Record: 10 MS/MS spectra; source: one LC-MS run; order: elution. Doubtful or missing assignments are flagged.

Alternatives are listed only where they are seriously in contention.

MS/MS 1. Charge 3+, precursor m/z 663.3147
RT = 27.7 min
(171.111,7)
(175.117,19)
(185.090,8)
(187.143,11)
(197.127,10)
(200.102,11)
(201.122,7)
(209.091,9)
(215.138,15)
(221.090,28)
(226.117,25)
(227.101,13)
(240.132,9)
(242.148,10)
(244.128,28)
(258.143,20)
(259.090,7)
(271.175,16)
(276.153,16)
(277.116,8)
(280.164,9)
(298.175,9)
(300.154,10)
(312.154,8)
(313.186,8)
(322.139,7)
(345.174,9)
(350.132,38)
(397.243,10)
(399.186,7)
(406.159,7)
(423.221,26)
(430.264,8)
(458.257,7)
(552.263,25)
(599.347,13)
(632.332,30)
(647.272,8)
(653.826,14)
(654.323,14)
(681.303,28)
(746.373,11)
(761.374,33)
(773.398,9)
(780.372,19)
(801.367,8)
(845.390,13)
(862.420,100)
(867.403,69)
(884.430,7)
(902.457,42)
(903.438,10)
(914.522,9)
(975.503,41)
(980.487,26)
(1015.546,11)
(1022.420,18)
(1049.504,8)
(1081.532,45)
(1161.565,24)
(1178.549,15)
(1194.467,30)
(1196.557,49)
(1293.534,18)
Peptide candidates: {"AAGVPSIVVGDH(+15.99)NYGEGSSR": 0.35, "another sequence or form": 0.65}
Observed mass: 1986.922 Da
Labelled peaks: y11 = 1194.467, y1 = 175.117, y12 = 1293.534, y9 = 1022.420, y16^2 = 845.390, b3 = 200.102, y12^2 = 647.272

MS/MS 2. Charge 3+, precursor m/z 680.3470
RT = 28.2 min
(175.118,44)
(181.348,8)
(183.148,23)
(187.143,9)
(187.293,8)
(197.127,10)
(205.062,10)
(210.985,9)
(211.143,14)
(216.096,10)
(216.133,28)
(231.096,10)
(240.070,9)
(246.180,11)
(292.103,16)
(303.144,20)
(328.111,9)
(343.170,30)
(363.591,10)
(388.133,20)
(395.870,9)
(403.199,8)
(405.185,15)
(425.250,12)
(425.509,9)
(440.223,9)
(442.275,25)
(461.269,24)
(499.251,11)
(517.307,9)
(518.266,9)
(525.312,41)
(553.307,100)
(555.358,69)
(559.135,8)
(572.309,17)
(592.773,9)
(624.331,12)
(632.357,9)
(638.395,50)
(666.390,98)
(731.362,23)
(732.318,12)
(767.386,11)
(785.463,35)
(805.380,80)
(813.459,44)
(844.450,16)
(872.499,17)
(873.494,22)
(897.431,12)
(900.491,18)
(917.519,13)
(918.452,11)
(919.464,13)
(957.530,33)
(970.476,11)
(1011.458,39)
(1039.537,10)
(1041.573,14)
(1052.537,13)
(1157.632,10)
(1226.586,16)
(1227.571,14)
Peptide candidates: {"RGEPIIFSKDEE(+14.02)YTNVK": 0.80, "RGEPIIFSKDE(+14.02)EYTNVK": 0.05}
Protein match: acetyl-CoA C-acetyltransferase (Fjoh_4612, A5FB08) | Residues: 208-224 | Observed mass: 2038.019 Da
Labelled peaks, assuming the first: b5 = 553.307, b6 = 666.390, a6 = 638.395, b7 = 813.459, a5 = 525.312, y8 = 1011.458, a7 = 785.463, b3 = 343.170, y4 = 461.269, int(DEE(+14.02)) = 388.133, b8 = 900.491, b10^2 = 572.309, a8 = 872.499, y10 = 1226.586, y5 = 624.331, b15^2 = 897.431, y2 = 246.180, y6 = 767.386, b4 = 440.223

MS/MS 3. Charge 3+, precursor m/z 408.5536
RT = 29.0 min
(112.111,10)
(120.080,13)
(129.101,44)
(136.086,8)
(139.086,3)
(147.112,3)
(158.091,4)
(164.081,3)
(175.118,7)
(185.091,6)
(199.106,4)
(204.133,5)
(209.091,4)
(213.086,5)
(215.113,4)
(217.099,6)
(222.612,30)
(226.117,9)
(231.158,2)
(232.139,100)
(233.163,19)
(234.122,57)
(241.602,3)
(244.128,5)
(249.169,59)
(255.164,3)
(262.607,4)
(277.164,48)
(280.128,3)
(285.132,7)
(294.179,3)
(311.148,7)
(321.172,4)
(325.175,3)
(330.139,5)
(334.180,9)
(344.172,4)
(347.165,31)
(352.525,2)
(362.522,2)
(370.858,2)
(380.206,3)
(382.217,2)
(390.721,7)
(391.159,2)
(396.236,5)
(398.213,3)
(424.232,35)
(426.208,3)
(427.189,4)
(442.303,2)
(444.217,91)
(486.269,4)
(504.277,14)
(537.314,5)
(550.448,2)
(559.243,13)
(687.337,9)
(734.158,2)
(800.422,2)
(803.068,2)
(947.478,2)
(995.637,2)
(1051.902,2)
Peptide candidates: {"(+26.02)-LHFIKDPDGR": 0.90}
Mods: an acetaldehyde adduct on the N-terminus | Protein match: Peptidase family M1, membrane alanine aminopeptidase (Fjoh_1191, A5FKP8) | Residues: 96-105 | Observed mass: 1222.639 Da
Labelled peaks: y2 = 232.139, y4 = 444.217, a2 = 249.169, b2 = 277.164, b3 = 424.232, y3 = 347.165, y4^2 = 222.612, int(FIKD) = 504.277, y5 = 559.243, immonium F = 120.080, a1 = 112.111, y6 = 687.337, int(HF) = 285.132, b6^2 = 390.721, y1 = 175.118, int(DP-CO) = 185.091, int(DP) = 213.086, a3 = 396.236, int(KD) = 244.128, y3-NH3 = 330.139, b4 = 537.314, y1-NH3 = 158.091, y6^2 = 344.172, y2-NH3 = 215.113, y4-NH3 = 427.189, y5^2 = 280.128, b2^2 = 139.086, int(HFI) = 398.213, y4-H2O = 426.208, y7 = 800.422

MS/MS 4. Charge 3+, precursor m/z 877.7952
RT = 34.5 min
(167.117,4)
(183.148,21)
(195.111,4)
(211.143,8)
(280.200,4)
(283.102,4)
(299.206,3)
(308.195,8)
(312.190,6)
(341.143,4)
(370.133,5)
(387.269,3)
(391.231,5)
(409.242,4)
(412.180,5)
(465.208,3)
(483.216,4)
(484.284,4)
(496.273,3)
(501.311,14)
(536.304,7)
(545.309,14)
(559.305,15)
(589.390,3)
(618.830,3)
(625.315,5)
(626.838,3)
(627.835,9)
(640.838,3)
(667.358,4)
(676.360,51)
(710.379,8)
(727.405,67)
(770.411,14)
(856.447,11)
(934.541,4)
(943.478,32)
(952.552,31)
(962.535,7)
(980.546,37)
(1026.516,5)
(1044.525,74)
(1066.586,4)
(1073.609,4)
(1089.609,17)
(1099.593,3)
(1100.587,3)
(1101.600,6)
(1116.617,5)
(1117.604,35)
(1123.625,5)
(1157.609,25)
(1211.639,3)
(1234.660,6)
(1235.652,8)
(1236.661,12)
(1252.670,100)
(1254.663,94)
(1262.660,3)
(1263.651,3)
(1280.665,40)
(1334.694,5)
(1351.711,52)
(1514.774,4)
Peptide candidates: {"EGNSILRPIHYPPITSEPENAIR(+28.03)": 0.85, "another sequence or form": 0.15}
Mods: dimethylation on R23 | Protein match: 2OG-Fe(II) oxygenase (Fjoh_2839, A5FG14) | Residues: 168-190 | Observed mass: 2630.364 Da
Labelled peaks: a11 = 1252.670, y11 = 1254.663, y9 = 1044.525, y6 = 727.405, y12 = 1351.711, y12^2 = 676.360, b11 = 1280.665, b9 = 980.546, b10 = 1117.604, y8 = 943.478, a9 = 952.552, y10 = 1157.609, int(PI-CO) = 183.148, a10 = 1089.609, b10^2 = 559.305, b7 = 770.411, y4 = 501.311, y11-H2O = 1236.661, y7 = 856.447, y11^2 = 627.835, int(PI) = 211.143, int(PPI) = 308.195, y6-NH3 = 710.379, b9-H2O = 962.535, int(PIT) = 312.190, b4-H2O = 370.133, y12-NH3 = 1334.694, y9-H2O = 1026.516, int(PPITSE) = 625.315, int(PENA) = 412.180, int(PP) = 195.111, int(PPIT) = 409.242, b5-H2O = 483.216, int(PEN) = 341.143, int(PP-CO) = 167.117, y4-NH3 = 484.284, y13 = 1514.774, y12-H2O^2 = 667.358, b3-H2O = 283.102, b11-NH3 = 1263.651, b10-NH3 = 1100.587, b10-H2O = 1099.593, int(PPITS) = 496.273, y2-NH3 = 299.206, b11-H2O = 1262.660, b11^2 = 640.838, y3 = 387.269, y11-H2O^2 = 618.830

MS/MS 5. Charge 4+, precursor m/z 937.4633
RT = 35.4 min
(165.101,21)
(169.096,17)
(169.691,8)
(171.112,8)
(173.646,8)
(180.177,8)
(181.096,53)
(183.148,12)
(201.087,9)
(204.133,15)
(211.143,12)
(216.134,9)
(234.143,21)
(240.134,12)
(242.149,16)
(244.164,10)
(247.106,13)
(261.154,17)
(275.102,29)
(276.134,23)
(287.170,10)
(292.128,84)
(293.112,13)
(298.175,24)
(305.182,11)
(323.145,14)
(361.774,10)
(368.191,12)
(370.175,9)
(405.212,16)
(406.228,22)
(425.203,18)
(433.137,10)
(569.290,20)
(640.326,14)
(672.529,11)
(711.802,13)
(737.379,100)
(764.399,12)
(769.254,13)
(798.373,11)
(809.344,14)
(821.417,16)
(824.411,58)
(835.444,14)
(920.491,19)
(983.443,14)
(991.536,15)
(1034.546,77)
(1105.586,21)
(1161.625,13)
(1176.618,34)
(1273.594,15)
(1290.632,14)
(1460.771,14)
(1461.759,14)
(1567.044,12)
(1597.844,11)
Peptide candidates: {"YQLEQM(+15.99)EKN(+0.98)GGGSIVNIASIHGQVAAPLSPAYTASK": 0.70, "YQLEQM(+15.99)EKNGGGSIVN(+0.98)IASIHGQVAAPLSPAYTASK": 0.15, "another sequence or form": 0.15}
Protein match: Short-chain dehydrogenase/reductase SDR (Fjoh_0075, A5FNW1) | Residues: 125-160 | Observed mass: 3745.824 Da
Labelled peaks, assuming the first: y7 = 737.379, b2 = 292.128, y10 = 1034.546, y8 = 824.411, y12 = 1176.618, b2-NH3 = 275.102, int(PLS) = 298.175, y4 = 406.228, y2 = 234.143, y11 = 1105.586, y5 = 569.290, int(AP) = 169.096, int(QL) = 242.149, b3 = 405.212, y20^2 = 991.536, y15 = 1460.771, b6 = 809.344, y6 = 640.326, int(HGQ) = 323.145, int(PL-CO) = 183.148, int(AAP) = 240.134, int(PL) = 211.143, y3 = 305.182, y3-H2O = 287.170, y2-H2O = 216.134, int(VA) = 171.112

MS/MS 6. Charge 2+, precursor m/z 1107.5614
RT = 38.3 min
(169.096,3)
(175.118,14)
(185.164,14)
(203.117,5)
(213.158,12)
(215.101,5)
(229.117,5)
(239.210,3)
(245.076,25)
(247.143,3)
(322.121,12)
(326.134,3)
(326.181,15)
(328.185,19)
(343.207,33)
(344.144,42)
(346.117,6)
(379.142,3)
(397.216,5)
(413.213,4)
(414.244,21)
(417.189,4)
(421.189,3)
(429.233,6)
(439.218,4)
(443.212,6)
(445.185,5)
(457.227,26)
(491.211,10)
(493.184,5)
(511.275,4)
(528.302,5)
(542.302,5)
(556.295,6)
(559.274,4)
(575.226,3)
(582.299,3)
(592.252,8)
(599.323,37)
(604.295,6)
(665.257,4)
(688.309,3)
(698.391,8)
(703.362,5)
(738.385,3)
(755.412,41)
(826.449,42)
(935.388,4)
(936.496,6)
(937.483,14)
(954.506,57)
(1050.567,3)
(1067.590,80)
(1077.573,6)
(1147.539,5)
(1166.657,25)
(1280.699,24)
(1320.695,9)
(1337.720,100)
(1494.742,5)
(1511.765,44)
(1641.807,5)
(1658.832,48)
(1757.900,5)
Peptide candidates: unassigned
Observed mass: 2213.108 Da

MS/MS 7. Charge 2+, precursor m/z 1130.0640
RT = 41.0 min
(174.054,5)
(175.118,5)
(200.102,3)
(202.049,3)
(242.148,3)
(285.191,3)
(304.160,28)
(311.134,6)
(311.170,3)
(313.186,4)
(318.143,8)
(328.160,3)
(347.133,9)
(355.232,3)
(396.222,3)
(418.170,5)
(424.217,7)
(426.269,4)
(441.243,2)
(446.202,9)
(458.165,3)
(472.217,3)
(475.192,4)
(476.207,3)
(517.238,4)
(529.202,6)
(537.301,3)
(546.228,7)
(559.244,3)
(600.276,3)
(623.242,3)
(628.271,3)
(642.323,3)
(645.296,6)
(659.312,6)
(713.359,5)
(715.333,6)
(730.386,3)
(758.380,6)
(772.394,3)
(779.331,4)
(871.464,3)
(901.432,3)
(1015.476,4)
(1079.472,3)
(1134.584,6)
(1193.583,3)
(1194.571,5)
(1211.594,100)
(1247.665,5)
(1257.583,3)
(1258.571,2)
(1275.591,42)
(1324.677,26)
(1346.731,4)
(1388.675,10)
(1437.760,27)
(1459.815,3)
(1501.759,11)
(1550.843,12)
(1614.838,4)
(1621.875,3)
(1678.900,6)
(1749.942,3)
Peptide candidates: {"VW(+31.99)QAGAILLPVNSVGVM(+15.99)GDER": 0.90}
Mods: dioxidation on W2 and oxidation on M17 | Protein match: GMP synthase [glutamine-hydrolyzing] (guaA, A5FHB4) | Residues: 428-448 | Observed mass: 2258.113 Da
Labelled peaks: y12-CH4SO = 1211.594, y12 = 1275.591, y2 = 304.160, y14-CH4SO = 1437.760, y13-CH4SO = 1324.677, y15-CH4SO = 1550.843, y14 = 1501.759, y13 = 1388.675, b3 = 446.202, b2 = 318.143, y7-CH4SO = 715.333, b6 = 645.296, y17-CH4SO = 1678.900, b7 = 758.380, int(W(+31.99)QA) = 418.170, y1 = 175.118, y7 = 779.331, int(AGAI) = 313.186, y10-CH4SO = 1015.476, y15 = 1614.838, int(W(+31.99)QAG) = 475.192, b4 = 517.238, int(QAGA) = 328.160, y12-H2O = 1257.583, y9-CH4SO = 901.432, int(PVN) = 311.170, y16-CH4SO = 1621.875, y10 = 1079.472, y4 = 476.207, int(AGA) = 200.102, b6-NH3 = 628.271, b8 = 871.464, int(GAIL) = 355.232, int(GAI) = 242.148, y5 = 623.242, y5-CH4SO = 559.244, y18-CH4SO = 1749.942, a7 = 730.386, y12-NH3 = 1258.571

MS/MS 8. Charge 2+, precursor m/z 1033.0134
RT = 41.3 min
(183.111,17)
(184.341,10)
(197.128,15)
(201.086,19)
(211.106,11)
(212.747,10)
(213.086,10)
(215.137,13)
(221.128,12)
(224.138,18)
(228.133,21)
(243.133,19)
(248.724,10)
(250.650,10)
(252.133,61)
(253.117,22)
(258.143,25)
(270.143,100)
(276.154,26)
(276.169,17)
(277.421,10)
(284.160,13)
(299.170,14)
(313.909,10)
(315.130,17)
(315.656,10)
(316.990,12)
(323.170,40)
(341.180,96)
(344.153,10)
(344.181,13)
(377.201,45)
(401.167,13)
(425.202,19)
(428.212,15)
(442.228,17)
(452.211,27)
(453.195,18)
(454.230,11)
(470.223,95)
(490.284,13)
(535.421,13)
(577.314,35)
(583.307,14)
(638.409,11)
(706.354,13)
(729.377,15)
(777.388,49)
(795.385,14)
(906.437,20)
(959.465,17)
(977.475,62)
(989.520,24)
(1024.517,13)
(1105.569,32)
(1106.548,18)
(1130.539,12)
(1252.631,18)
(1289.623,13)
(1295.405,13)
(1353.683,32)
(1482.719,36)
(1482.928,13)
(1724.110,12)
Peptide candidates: {"(+42.01)-INAEIETFKAEAESLTEK": 0.70, "another sequence or form": 0.30}
Observed mass: 2064.012 Da
Labelled peaks: b2 = 270.143, b3 = 341.180, b4 = 470.223, y9 = 977.475, b2-H2O = 252.133, y7 = 777.388, y3 = 377.201, b3-H2O = 323.170, y13 = 1482.719, y5 = 577.314, y10 = 1105.569, y12 = 1353.683, b4-H2O = 452.211, y2 = 276.154, y2-H2O = 258.143, b2-NH3 = 253.117, y8 = 906.437, int(AE) = 201.086, int(EI) = 243.133, y11 = 1252.631, b4-NH3 = 453.195, a4 = 442.228, int(FK) = 276.169, int(NAE) = 315.130, y9-H2O = 959.465, int(LT-H2O) = 197.128, int(NAEI) = 428.212, b5 = 583.307, b7-H2O = 795.385, y4 = 490.284, int(AEAE) = 401.167, int(IET) = 344.181, int(LT) = 215.137, y6 = 706.354

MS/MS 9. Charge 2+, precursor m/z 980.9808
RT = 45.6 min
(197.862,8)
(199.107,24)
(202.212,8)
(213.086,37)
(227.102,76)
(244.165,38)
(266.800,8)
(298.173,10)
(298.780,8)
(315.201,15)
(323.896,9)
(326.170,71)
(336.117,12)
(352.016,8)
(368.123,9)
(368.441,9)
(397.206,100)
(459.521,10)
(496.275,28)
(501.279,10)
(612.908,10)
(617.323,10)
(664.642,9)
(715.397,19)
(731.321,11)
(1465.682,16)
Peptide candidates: {"(+26.02)-ADIAVFSAGGDTSLEWAPK": 0.40, "another sequence or form": 0.60}
Observed mass: 1959.947 Da
Labelled peaks: b4 = 397.206, b3 = 326.170, y2 = 244.165, b2 = 213.086, b5 = 496.275, y14 = 1465.682, y3 = 315.201, a3 = 298.173, y4 = 501.279

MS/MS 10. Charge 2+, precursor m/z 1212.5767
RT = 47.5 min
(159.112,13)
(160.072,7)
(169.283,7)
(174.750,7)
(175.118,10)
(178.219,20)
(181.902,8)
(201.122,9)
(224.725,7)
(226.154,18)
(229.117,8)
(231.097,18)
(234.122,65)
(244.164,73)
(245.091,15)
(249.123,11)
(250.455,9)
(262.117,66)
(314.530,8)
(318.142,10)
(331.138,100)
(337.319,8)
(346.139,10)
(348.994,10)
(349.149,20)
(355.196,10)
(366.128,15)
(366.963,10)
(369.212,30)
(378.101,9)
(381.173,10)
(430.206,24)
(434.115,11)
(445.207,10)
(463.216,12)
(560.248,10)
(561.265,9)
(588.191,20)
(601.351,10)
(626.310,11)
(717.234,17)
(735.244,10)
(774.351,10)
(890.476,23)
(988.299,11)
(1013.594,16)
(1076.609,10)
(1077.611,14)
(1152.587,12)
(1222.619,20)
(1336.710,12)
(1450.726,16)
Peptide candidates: {"NFSVEFSYDLANFTSTTLE(+14.02)PK": 0.35, "another sequence or form": 0.65}
Observed mass: 2423.139 Da
Labelled peaks: b3-H2O = 331.138, y2 = 244.164, b2 = 262.117, a2 = 234.122, y3-H2O = 369.212, b4-H2O = 430.206, y8 = 890.476, b3 = 349.149, y11 = 1222.619, y2-H2O = 226.154, y13 = 1450.726, b2-NH3 = 245.091, int(SYD) = 366.128, int(FSVE) = 463.216, int(FT) = 249.123, y5 = 601.351, int(VE-CO) = 201.122, int(VE) = 229.117

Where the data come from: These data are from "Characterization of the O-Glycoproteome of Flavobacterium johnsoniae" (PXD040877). The origin of the sample is Flavobacterium johnsoniae UW101. The sample: strain: UW101; material: soluble fraction; extract: SDS-PAGE gel bands, trypsin digest. Enzymatic digestion was performed using trypsin. Tandem mass spectra were obtained on Orbitrap Fusion Lumos.